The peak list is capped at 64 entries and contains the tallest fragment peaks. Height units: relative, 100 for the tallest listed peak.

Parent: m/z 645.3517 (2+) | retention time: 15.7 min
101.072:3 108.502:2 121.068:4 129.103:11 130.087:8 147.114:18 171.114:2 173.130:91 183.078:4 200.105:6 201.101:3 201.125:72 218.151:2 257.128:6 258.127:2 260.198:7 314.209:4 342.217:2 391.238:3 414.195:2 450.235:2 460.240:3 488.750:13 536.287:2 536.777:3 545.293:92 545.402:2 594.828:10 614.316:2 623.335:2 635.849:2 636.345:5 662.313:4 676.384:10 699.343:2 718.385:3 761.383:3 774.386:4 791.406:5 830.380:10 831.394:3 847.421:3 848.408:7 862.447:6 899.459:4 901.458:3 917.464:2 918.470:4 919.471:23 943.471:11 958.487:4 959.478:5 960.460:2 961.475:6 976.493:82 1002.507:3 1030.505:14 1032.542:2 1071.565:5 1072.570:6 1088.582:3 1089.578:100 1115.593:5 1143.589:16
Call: TVLGGADREMLK
ID confidence: 0.99
PTMs: none
Elemental formula: C54H96N16O18S
Error: +6.1 ppm
Matched intensity: 85%
Cleavages seen: 10 of 11
Organism: Acididesulfobacillus acetoxydans
Residues whose order the peaks leave open: R8-E9
Fragment annotation:
101.072 3 unknown
108.502 2 unknown
121.068 4 unknown
129.103 11 y1-H2O
130.087 8 y1-NH3
147.114 18 y1
171.114 2 internal-LG
173.130 91 a2
183.078 4 unknown
200.105 6 unknown
201.101 3 unknown
201.125 72 b2
218.151 2 unknown
257.128 6 unknown
258.127 2 unknown
260.198 7 y2
314.209 4 b3
342.217 2 unknown
391.238 3 y3
414.195 2 unknown
450.235 2 b9 2+
460.240 3 y8 2+
488.750 13 y9 2+
536.287 2 y10-H2O 2+
536.777 3 y10-NH3 2+
545.293 92 y10 2+
545.402 2 unknown
594.828 10 y11 2+
614.316 2 b7
623.335 2 unknown
635.849 2 unknown
636.345 5 parent-H2O 2+
662.313 4 unknown
676.384 10 y5
699.343 2 unknown
718.385 3 unknown
761.383 3 unknown
774.386 4 y6-NH3
791.406 5 y6
830.380 10 unknown
831.394 3 unknown
847.421 3 unknown
848.408 7 unknown
862.447 6 y7
899.459 4 b9
901.458 3 y8-H2O
917.464 2 unknown
918.470 4 unknown
919.471 23 y8
943.471 11 unknown
958.487 4 y9-H2O
959.478 5 unknown
960.460 2 unknown
961.475 6 unknown
976.493 82 y9
1002.507 3 a10
1030.505 14 b10
1032.542 2 unknown
1071.565 5 y10-H2O
1072.570 6 y10-H2O isotope
1088.582 3 unknown
1089.578 100 y10
1115.593 5 a11
1143.589 16 b11

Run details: Material from Acididesulfobacillus acetoxydans was analysed. The sample: strain: DSM 29876; material: cells; medium: anoxic basal medium with glycerol and yeast extract; time: mid-exponential phase; treatment: nitrate as electron acceptor (20 mM nitrate). Proteins were proteolysed with trypsin. Peptides were fragmented with HCD and the spectra were recorded on Orbitrap Exploris 480.